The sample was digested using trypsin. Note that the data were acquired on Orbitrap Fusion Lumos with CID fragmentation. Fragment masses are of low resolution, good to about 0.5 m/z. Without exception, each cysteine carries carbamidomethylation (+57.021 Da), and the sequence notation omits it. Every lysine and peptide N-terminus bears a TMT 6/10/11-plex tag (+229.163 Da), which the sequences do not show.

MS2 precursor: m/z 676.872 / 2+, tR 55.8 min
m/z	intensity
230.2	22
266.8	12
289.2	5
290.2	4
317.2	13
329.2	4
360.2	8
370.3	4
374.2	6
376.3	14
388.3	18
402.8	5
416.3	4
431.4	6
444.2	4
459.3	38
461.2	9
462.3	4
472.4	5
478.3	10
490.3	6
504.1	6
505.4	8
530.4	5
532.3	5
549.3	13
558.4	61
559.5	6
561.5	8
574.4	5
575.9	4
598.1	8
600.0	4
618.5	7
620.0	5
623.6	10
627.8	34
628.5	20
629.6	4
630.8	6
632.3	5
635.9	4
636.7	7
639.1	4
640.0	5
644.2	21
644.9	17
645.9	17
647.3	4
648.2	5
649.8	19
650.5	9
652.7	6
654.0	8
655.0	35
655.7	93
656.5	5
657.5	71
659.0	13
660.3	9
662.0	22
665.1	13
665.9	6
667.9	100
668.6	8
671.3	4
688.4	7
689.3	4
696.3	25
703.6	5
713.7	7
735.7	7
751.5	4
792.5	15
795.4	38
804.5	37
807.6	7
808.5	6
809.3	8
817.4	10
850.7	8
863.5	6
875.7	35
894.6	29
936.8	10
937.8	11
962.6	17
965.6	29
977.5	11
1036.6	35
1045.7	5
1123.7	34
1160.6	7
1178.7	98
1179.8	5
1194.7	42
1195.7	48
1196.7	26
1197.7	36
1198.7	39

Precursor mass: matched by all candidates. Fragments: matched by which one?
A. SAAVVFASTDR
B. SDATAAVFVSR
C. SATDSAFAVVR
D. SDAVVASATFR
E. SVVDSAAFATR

A fits best.

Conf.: 99%
Assigned peaks: a1 at 289.2, y2 at 290.2, b1 at 317.2, a2 at 360.2, b2-H2O at 370.3, y3-NH3 at 374.2, b2 at 388.3, a3 at 431.4, b3 at 459.3, y4-NH3 at 461.2, y4 at 478.3, a4 at 530.4, y5-NH3 at 532.3, y5 at 549.3, b4 at 558.4, b4+i at 559.5, b5 at 657.5, precursor-H2O²⁺ at 667.9, y6 at 696.3, y7 at 795.4, b6 at 804.5, b7 at 875.7, y8 at 894.6, b8 at 962.6, y9 at 965.6, y10 at 1036.6, b9-H2O at 1045.7, b10-H2O at 1160.6, b10 at 1178.7, b10+i at 1179.8